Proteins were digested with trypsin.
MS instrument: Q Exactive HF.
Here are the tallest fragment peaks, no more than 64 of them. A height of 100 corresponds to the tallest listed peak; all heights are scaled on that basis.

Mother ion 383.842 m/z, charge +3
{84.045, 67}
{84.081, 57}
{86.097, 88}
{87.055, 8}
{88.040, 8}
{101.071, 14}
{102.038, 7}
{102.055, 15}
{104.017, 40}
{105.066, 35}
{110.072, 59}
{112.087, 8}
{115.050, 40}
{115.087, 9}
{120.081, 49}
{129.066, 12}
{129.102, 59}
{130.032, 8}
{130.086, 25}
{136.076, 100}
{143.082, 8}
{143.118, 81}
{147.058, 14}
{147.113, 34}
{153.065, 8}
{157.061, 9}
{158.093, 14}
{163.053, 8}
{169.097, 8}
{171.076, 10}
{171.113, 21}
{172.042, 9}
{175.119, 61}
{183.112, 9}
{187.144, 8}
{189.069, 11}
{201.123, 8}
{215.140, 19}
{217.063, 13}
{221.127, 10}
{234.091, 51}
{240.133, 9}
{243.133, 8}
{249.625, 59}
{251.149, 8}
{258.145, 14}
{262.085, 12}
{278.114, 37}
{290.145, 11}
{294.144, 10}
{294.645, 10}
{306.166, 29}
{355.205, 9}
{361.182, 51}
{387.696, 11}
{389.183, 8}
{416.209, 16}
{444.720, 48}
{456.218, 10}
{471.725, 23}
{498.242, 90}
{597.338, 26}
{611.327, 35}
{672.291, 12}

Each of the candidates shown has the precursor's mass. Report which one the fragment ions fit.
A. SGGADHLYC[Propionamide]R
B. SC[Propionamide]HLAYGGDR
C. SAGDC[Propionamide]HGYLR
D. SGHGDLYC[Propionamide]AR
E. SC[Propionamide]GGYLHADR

E: SC[Propionamide]GGYLHADR. Matched fragment ions of the b and y series: 1 for A, 4 for B, 1 for C, 1 for D and 11 for E.

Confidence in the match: 0.99
Annotated peaks: 86.097 = Imm-L/I; 87.055 = GG-CO internal; 88.040 = Imm-D; 110.072 = Imm-H; 112.087 = Imm-R-NH3; 115.050 = GG internal; 136.076 = Imm-Y; 158.093 = y1-NH3; 175.119 = y1; 234.091 = a2; 249.625 = y4²⁺; 251.149 = LH internal; 262.085 = b2; 278.114 = GGY internal; 290.145 = y2; 306.166 = y5²⁺; 361.182 = y3; 387.696 = y6²⁺; 416.209 = y7²⁺; 444.720 = y8²⁺; 498.242 = y4; 611.327 = y5